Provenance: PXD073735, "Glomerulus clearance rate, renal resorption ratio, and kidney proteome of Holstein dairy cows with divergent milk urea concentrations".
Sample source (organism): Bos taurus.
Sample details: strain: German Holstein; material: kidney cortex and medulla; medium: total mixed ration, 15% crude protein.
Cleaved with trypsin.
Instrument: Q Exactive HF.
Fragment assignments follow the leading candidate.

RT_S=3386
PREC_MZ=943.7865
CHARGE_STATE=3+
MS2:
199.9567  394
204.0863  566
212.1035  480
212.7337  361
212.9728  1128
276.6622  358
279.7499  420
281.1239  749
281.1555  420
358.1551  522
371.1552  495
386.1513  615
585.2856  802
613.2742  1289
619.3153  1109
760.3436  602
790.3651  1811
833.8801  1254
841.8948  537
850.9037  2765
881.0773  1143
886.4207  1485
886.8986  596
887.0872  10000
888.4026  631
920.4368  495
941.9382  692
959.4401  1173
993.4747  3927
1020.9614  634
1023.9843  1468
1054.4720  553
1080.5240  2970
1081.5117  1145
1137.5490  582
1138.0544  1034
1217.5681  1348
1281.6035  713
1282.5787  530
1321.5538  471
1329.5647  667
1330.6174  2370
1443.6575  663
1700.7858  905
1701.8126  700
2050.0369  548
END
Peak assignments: 619.3153 (y5) | 993.4747 (y8 +PNY) | 1217.5681 (y10 +HS) | 1700.7858 (y15) | 850.9037 (y15 2+) | 886.4207 (y16 2+ +A) | 1023.9843 (y18 2+ +FQ) | 1137.5490 (y21 2+ +GGI) | 887.0872 (y25 3+) | 613.2742 (b7) | 841.8948 (y15-H2O 2+) | 941.9382 (y17-NH3 2+) | 212.1035 (internal PGG) | 371.1552 (internal PSGE) | 386.1513 (internal PGGC[+71.0371]) | 1138.0544 (y21 2+ isotope)
Peptide candidates:
#1 AVPGGC[+71.0371]GGIFQAPSGEIHSPNYPSPYR	90%
Chemical formula: C126H185N35O38S
Calculated mass: 2828.3340 Da
Matched intensity: 53%
From protein: Cubilin (CUBN, F1MKV7)
Position in protein: 1502-1528
Neutral mass: 2828.338 Da
Order taken from the database: A1-V2, P3-C6, G8-I9, F10-Q11, P13-I17, H18-S19, P20-Y22, P23-R27